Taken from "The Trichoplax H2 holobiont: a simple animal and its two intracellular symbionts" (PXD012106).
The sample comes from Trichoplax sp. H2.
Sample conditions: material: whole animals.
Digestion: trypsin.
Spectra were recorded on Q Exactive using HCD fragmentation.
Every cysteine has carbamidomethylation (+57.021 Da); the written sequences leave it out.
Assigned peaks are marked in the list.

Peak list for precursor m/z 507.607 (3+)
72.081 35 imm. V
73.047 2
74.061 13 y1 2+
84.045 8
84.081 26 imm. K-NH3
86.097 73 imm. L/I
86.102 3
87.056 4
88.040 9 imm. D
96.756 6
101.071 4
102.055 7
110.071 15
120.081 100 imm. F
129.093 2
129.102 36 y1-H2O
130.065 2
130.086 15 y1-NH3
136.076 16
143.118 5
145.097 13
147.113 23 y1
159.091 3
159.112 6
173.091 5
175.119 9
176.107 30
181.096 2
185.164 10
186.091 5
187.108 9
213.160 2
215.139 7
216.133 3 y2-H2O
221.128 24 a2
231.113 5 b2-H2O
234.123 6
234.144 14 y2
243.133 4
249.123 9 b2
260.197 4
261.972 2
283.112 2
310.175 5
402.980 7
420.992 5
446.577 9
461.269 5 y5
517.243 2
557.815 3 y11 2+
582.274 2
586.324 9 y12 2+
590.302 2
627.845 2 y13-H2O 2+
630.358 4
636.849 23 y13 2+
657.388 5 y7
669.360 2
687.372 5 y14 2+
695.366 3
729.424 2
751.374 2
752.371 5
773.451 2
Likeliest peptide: FTTGSDRVPVGGLSK, probability 99%
Mods: none | Formula: C66H109N19O22 | Calculated monoisotopic mass: 1519.7995 Da | Share of listed intensity explained: 64% | Protein: HECT-type E3 ubiquitin transferase (TRIADDRAFT_32725, B3SBA4) | Position in protein: 533-547